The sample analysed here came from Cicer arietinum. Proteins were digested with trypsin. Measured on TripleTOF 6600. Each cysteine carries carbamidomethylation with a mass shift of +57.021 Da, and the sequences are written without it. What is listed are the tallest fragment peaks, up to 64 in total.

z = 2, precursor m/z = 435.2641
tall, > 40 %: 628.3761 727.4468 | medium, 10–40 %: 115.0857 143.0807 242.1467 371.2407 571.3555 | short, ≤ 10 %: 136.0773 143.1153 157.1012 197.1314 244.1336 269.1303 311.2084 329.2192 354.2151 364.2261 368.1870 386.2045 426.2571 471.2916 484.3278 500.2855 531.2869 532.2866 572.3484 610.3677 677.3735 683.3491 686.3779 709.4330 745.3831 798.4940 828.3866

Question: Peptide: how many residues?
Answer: Its length is 9 residues.

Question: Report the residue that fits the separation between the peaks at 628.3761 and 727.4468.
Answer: They sit 99.0707 apart, and that matches valine (V) (residue mass 99.0684).

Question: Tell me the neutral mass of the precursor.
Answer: In daltons, 868.514, from (m/z − 1.00728) × 2.

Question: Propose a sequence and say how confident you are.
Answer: AAVGSIPVR (near certain)

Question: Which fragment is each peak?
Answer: y3 at 371.2407, y4 at 484.3278, y5 at 571.3555, y6 at 628.3761, y7 at 727.4468, y7 2+ at 364.2261, y8 at 798.4940, b2 at 143.0807, b3 at 242.1467, b5 at 386.2045, y3-NH3 at 354.2151, y6-H2O at 610.3677, y7-H2O at 709.4330, b5-H2O at 368.1870, a2 at 115.0857, prec-H2O 2+ at 426.2571

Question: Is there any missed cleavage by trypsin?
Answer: No site was missed.

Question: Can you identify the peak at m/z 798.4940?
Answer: For m/z 798.4940, the assignment is y8: the last 8 residues (AVGSIPVR), charge 1+.

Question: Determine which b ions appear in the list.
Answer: b2, b3 and b5.

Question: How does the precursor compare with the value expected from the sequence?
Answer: m/z (calc) = 435.2638; error = +0.7 ppm.